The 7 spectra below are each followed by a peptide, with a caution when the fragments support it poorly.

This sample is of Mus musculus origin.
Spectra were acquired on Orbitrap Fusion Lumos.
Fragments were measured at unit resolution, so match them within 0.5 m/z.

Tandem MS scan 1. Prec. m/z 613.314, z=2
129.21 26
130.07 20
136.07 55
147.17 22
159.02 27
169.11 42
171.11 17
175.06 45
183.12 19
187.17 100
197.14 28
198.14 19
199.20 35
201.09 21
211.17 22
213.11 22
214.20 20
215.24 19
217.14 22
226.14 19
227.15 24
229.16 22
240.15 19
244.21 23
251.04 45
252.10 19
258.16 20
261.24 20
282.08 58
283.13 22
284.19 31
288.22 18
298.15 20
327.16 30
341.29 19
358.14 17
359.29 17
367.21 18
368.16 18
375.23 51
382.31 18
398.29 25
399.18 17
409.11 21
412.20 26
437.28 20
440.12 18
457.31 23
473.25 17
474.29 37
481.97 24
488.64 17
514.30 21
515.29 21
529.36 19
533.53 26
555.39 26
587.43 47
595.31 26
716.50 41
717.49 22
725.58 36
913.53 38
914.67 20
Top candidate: TLS[+79.9663]QELVSLR
Match confidence: 98%
Formula: C49H89N14O20P
Matched intensity: 31%
Precursor neutral mass: 1224.613 Da
Peak identities:
129.21 26 none
130.07 20 none
136.07 55 none
147.17 22 none
159.02 27 none
169.11 42 none
171.11 17 none
175.06 45 y1
183.12 19 none
187.17 100 a2
197.14 28 b2-H2O
198.14 19 none
199.20 35 none
201.09 21 none
211.17 22 none
213.11 22 none
214.20 20 none
215.24 19 none
217.14 22 none
226.14 19 none
227.15 24 none
229.16 22 none
240.15 19 none
244.21 23 none
251.04 45 none
252.10 19 none
258.16 20 none
261.24 20 none
282.08 58 none
283.13 22 none
284.19 31 b3-H3PO4
288.22 18 y2
298.15 20 none
327.16 30 none
341.29 19 none
358.14 17 none
359.29 17 none
367.21 18 none
368.16 18 none
375.23 51 y3
382.31 18 none
398.29 25 none
399.18 17 none
409.11 21 none
412.20 26 b4-H3PO4
437.28 20 none
440.12 18 none
457.31 23 y4-NH3 or y8-H3PO4++
473.25 17 none
474.29 37 y4
481.97 24 none
488.64 17 none
514.30 21 none
515.29 21 none
529.36 19 none
533.53 26 none
555.39 26 none
587.43 47 y5
595.31 26 none
716.50 41 y6
717.49 22 y6 13C
725.58 36 none
913.53 38 y8-H3PO4
914.67 20 y8-H3PO4 13C

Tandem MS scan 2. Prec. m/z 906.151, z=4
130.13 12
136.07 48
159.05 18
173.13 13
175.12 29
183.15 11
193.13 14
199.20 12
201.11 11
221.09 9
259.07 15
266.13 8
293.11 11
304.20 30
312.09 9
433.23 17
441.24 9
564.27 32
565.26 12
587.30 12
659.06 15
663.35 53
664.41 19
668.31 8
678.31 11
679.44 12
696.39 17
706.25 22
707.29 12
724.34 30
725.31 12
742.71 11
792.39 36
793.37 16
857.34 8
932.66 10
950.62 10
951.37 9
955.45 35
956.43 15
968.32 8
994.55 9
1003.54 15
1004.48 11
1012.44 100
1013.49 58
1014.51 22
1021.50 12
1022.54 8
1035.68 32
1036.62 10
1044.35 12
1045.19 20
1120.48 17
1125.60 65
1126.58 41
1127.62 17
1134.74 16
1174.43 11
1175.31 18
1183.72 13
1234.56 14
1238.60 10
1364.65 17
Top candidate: EAEEQHPEAVNWEDRPST[+79.9663]PTILGYEVMEER
Match confidence: 65%
Other candidates: EAEEQHPEAVNWEDRPS[+79.9663]TPTILGYEVMEER - 30%
Localization is not certain.
Precursor neutral mass: 3620.575 Da
Peak identities, assuming the first:
130.13 12 none
136.07 48 Imm-Y
159.05 18 Imm-W
173.13 13 a2
175.12 29 y1
183.15 11 none
193.13 14 none
199.20 12 none
201.11 11 b2
221.09 9 none
259.07 15 none
266.13 8 none
293.11 11 none
304.20 30 y2
312.09 9 b3-H2O
433.23 17 y3
441.24 9 b4-H2O
564.27 32 y4
565.26 12 y4 13C
587.30 12 b5
659.06 15 none
663.35 53 y5
664.41 19 y5 13C
668.31 8 none
678.31 11 none
679.44 12 none
696.39 17 none
706.25 22 b6-H2O
707.29 12 none
724.34 30 b6
725.31 12 b6 13C
742.71 11 none
792.39 36 y6
793.37 16 y6 13C
857.34 8 none
932.66 10 none
950.62 10 b16-H2O++
951.37 9 none
955.45 35 y7
956.43 15 y7 13C
968.32 8 none
994.55 9 none
1003.54 15 none
1004.48 11 none
1012.44 100 y8
1013.49 58 y8 13C
1014.51 22 none
1021.50 12 b9
1022.54 8 b9 13C
1035.68 32 none
1036.62 10 none
1044.35 12 none
1045.19 20 none
1120.48 17 b10
1125.60 65 y9
1126.58 41 y9 13C
1127.62 17 none
1134.74 16 none
1174.43 11 none
1175.31 18 none
1183.72 13 b20-H2O++
1234.56 14 b11
1238.60 10 y10
1364.65 17 none

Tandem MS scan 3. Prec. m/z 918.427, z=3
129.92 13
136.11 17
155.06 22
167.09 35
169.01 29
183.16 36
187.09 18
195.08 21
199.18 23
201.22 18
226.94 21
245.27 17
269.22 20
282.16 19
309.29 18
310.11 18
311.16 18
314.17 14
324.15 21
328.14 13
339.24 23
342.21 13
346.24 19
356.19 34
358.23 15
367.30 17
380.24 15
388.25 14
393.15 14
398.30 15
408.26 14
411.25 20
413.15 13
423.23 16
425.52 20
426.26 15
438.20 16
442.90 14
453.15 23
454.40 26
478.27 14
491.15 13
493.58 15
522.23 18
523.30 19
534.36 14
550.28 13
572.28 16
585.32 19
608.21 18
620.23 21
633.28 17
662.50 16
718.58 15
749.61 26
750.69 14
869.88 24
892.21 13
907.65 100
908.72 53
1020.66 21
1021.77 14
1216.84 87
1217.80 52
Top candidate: no peptide assigned
Precursor neutral mass: 2752.259 Da

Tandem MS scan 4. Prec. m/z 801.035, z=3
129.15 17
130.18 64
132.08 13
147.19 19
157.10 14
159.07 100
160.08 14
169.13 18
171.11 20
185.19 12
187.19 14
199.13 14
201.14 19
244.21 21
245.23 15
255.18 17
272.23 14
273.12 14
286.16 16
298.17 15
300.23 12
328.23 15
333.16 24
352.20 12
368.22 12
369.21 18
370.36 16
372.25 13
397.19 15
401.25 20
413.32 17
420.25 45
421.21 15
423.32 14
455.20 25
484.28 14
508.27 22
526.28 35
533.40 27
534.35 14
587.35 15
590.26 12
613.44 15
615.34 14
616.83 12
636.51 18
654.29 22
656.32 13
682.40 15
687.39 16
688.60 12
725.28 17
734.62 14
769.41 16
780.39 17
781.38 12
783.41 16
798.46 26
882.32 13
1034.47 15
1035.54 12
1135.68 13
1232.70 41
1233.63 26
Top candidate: LSNASASGQWS[+79.9663]PTSDWILSWK
Match confidence: 45%
Other candidates: LSNAS[+79.9663]ASGQWSPTSDWILSWK - 30%; LSNASAS[+79.9663]GQWSPTSDWILSWK - 10%; anything else - 15%
Localization is not certain.
Precursor neutral mass: 2400.083 Da
Peak identities, assuming the first:
129.15 17 y1-H2O
130.18 64 y1-NH3
132.08 13 none
147.19 19 y1
157.10 14 none
159.07 100 Imm-W
160.08 14 none
169.13 18 none
171.11 20 none
185.19 12 none
187.19 14 none
199.13 14 none
201.14 19 b2
244.21 21 none
245.23 15 none
255.18 17 none
272.23 14 none
273.12 14 none
286.16 16 none
298.17 15 b3-NH3
300.23 12 none
328.23 15 none
333.16 24 y2
352.20 12 none
368.22 12 b4-H2O
369.21 18 b4-NH3
370.36 16 none
372.25 13 none
397.19 15 none
401.25 20 none
413.32 17 none
420.25 45 y3
421.21 15 y3 13C
423.32 14 none
455.20 25 none
484.28 14 none
508.27 22 none
526.28 35 b6-H2O
533.40 27 y4
534.35 14 none
587.35 15 none
590.26 12 none
613.44 15 none
615.34 14 none
616.83 12 y10++
636.51 18 none
654.29 22 none
656.32 13 none
682.40 15 none
687.39 16 none
688.60 12 none
725.28 17 none
734.62 14 none
769.41 16 none
780.39 17 none
781.38 12 none
783.41 16 none
798.46 26 b9-H2O
882.32 13 none
1034.47 15 none
1035.54 12 none
1135.68 13 y9
1232.70 41 y10
1233.63 26 y10 13C

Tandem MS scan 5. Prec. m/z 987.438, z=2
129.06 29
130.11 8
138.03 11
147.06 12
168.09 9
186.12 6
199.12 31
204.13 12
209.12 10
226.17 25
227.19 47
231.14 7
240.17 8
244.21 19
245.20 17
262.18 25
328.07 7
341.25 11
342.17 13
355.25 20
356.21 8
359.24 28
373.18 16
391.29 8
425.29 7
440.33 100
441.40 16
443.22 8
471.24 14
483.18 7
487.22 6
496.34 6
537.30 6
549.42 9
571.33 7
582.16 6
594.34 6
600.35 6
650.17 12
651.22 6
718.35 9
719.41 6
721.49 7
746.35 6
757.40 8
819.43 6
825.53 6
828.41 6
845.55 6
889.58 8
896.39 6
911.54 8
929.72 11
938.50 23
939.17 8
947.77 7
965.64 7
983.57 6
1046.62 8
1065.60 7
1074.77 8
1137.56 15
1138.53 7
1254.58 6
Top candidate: SRLT[+79.9663]PTTPESSSTGTEDK
Match confidence: 65%
Other candidates: SRLTPTT[+79.9663]PESSSTGTEDK - 15%; SRLTPT[+79.9663]TPESSSTGTEDK - 10%; S[+79.9663]RLTPTTPESSSTGTEDK - 5%
Localization is not certain.
Precursor neutral mass: 1972.861 Da
Peak identities, assuming the first:
129.06 29 y1-H2O
130.11 8 none
138.03 11 none
147.06 12 y1
168.09 9 none
186.12 6 none
199.12 31 none
204.13 12 none
209.12 10 none
226.17 25 b2-H2O
227.19 47 b2-NH3
231.14 7 none
240.17 8 none
244.21 19 b2
245.20 17 none
262.18 25 y2
328.07 7 none
341.25 11 none
342.17 13 none
355.25 20 none
356.21 8 none
359.24 28 none
373.18 16 y3-H2O
391.29 8 y3
425.29 7 none
440.33 100 b4-H3PO4
441.40 16 b4-H3PO4 13C
443.22 8 none
471.24 14 none
483.18 7 none
487.22 6 none
496.34 6 none
537.30 6 b5-H3PO4
549.42 9 y5
571.33 7 none
582.16 6 none
594.34 6 none
600.35 6 none
650.17 12 none
651.22 6 none
718.35 9 b6-H2O
719.41 6 none
721.49 7 none
746.35 6 none
757.40 8 none
819.43 6 b7-H2O
825.53 6 none
828.41 6 none
845.55 6 none
889.58 8 none
896.39 6 none
911.54 8 y9
929.72 11 none
938.50 23 parent-H3PO4++
939.17 8 none
947.77 7 none
965.64 7 b9-H3PO4
983.57 6 none
1046.62 8 none
1065.60 7 none
1074.77 8 none
1137.56 15 y11
1138.53 7 y11 13C
1254.58 6 none

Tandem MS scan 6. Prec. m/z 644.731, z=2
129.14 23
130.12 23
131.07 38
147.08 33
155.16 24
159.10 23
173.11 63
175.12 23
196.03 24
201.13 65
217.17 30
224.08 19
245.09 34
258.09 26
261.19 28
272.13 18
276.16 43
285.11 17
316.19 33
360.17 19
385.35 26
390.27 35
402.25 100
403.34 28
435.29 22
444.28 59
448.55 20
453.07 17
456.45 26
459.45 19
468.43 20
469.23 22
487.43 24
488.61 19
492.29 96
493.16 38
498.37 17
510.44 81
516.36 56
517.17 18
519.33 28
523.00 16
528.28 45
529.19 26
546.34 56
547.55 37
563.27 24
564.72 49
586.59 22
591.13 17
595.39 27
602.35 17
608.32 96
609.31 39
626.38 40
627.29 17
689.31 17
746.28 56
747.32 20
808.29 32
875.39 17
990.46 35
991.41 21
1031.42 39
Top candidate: AEDEGST[+79.9663]EEGGK
Match confidence: 50%
Other candidates: AEDEGS[+79.9663]TEEGGK - 45%
Localization is not certain.
Precursor neutral mass: 1287.447 Da
Peak identities, assuming the first:
129.14 23 y1-H2O
130.12 23 none
131.07 38 none
147.08 33 y1
155.16 24 none
159.10 23 none
173.11 63 a2
175.12 23 none
196.03 24 none
201.13 65 b2
217.17 30 none
224.08 19 none
245.09 34 none
258.09 26 none
261.19 28 y3
272.13 18 none
276.16 43 none
285.11 17 none
316.19 33 b3
360.17 19 none
385.35 26 none
390.27 35 y4
402.25 100 none
403.34 28 none
435.29 22 none
444.28 59 none
448.55 20 none
453.07 17 none
456.45 26 none
459.45 19 none
468.43 20 none
469.23 22 none
487.43 24 y9++
488.61 19 none
492.29 96 none
493.16 38 none
498.37 17 none
510.44 81 none
516.36 56 none
517.17 18 none
519.33 28 y5
523.00 16 none
528.28 45 none
529.19 26 none
546.34 56 none
547.55 37 none
563.27 24 none
564.72 49 none
586.59 22 none
591.13 17 none
595.39 27 none
602.35 17 y6-H3PO4
608.32 96 none
609.31 39 none
626.38 40 none
627.29 17 none
689.31 17 y7-H3PO4
746.28 56 y8-H3PO4
747.32 20 y8-H3PO4 13C
808.29 32 none
875.39 17 y9-H3PO4
990.46 35 y10-H3PO4
991.41 21 y10-H3PO4 13C
1031.42 39 none

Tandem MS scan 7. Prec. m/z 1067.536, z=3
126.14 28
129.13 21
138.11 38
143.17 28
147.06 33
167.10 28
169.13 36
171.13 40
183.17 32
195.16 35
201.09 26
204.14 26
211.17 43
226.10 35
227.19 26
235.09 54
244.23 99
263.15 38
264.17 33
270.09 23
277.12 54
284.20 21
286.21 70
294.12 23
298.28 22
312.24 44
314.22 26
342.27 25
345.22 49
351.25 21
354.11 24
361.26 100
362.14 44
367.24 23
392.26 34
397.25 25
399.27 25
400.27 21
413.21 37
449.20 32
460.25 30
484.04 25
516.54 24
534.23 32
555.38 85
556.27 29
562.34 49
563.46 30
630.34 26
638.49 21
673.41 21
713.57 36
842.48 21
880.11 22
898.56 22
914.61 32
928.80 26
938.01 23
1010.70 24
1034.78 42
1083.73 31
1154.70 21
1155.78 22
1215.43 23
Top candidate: not identified
Precursor neutral mass: 3199.586 Da